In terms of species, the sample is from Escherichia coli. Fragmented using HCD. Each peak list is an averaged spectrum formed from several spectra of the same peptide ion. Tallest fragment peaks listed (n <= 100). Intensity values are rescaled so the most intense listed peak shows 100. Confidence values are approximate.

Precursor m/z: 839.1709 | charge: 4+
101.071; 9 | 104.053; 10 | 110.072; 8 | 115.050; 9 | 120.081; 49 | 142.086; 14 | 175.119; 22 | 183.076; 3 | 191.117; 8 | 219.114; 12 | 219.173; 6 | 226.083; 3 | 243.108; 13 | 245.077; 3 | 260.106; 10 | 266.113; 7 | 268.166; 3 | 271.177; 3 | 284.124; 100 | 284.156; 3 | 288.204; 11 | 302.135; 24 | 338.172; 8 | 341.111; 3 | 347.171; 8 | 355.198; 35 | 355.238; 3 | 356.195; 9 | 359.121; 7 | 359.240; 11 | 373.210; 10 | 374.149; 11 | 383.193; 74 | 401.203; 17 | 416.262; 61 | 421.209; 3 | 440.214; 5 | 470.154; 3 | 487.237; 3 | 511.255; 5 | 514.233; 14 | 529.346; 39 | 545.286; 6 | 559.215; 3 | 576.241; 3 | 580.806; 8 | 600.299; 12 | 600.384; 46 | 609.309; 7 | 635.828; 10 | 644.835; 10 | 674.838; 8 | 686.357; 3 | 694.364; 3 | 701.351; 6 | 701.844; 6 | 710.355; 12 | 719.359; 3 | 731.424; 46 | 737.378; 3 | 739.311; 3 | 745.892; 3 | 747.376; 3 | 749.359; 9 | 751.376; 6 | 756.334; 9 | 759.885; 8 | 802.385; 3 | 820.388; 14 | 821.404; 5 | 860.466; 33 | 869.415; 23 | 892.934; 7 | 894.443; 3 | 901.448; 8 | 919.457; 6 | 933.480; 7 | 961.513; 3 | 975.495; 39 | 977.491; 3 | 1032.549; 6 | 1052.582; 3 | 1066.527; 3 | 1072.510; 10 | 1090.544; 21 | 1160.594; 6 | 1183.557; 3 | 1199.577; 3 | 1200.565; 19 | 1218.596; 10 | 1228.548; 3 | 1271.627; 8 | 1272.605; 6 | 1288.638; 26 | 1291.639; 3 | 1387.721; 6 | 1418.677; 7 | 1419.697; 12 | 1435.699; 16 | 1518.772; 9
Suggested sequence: GLNVM[Oxidation]QN[Deamidated]LLTAHPDVQAVFAQNDEMALGALR [0.45]; alternatively GLN[Deamidated]VM[Oxidation]QNLLTAHPDVQAVFAQNDEMALGALR [0.40]
Same sequence; the site is what is uncertain.
Protein match: Ribose import binding protein RbsB (rbsB, P02925)
Matched peaks, taking the likeliest candidate: 175.12 -> y1, 288.20 -> y2, 359.24 -> y3, 416.26 -> y4, 529.35 -> y5, 600.38 -> y6, 731.42 -> y7, 860.47 -> y8, 975.50 -> y9, 1288.64 -> y12, 1435.70 -> y13, 271.18 -> y2-NH3, 1072.51 -> y10-NH3, 1199.58 -> y11-H2O, 1200.57 -> y11-NH3, 600.30 -> y11-H2O++, 1418.68 -> y13-NH3, 514.23 -> b5-NH3, 710.36 -> b7-CH4SO, 756.33 -> b7-H2O, 869.42 -> b8-H2O, 1291.64 -> b12-H2O, 901.45 -> b17-H2O++, 191.12 -> internal FA-CO, 219.11 -> internal FA, 243.11 -> internal QN, 245.08 -> internal DE, 341.11 -> internal NDE-H2O, 347.17 -> internal FAQ, 355.24 -> internal LGAL, 359.12 -> internal NDE, 440.21 -> internal PDVQ, 511.26 -> internal PDVQA, 101.07 -> Imm-Q, 104.05 -> Imm-M, 110.07 -> Imm-H, 120.08 -> Imm-F